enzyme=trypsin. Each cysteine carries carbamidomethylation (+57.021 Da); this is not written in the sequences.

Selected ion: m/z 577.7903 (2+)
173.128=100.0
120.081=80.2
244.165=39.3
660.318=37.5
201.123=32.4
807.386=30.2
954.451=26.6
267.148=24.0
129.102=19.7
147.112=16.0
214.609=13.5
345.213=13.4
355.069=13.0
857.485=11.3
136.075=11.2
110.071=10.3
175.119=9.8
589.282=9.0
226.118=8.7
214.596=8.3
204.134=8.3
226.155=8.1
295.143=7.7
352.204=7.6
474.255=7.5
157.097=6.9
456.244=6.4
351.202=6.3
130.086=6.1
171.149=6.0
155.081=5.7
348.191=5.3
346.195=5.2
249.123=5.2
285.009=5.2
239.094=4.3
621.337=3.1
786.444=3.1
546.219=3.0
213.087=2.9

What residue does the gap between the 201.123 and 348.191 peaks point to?
It works out to 147.068, which fits phenylalanine (F) (residue mass 147.068).

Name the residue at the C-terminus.
Lysine, K.

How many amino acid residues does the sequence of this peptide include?
10 residues in total.

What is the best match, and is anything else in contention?
SLFFADETPK
Estimated confidence: 0.99

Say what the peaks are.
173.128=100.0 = a2
120.081=80.2 = F immonium
244.165=39.3 = y2
660.318=37.5 = y6
201.123=32.4 = b2
807.386=30.2 = y7
954.451=26.6 = y8
267.148=24.0 = n/a
129.102=19.7 = y1-H2O
147.112=16.0 = y1
214.609=13.5 = n/a
345.213=13.4 = y3
355.069=13.0 = n/a
857.485=11.3 = n/a
136.075=11.2 = n/a
110.071=10.3 = n/a
175.119=9.8 = n/a
589.282=9.0 = y5
226.118=8.7 = n/a
214.596=8.3 = n/a
204.134=8.3 = n/a
226.155=8.1 = y2-H2O
295.143=7.7 = y5²⁺
352.204=7.6 = n/a
474.255=7.5 = y4
157.097=6.9 = n/a
456.244=6.4 = y4-H2O
351.202=6.3 = n/a
130.086=6.1 = y1-NH3
171.149=6.0 = n/a
155.081=5.7 = n/a
348.191=5.3 = b3
346.195=5.2 = n/a
249.123=5.2 = n/a
285.009=5.2 = n/a
239.094=4.3 = n/a
621.337=3.1 = n/a
786.444=3.1 = n/a
546.219=3.0 = n/a
213.087=2.9 = n/a

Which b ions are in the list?
b2 and b3.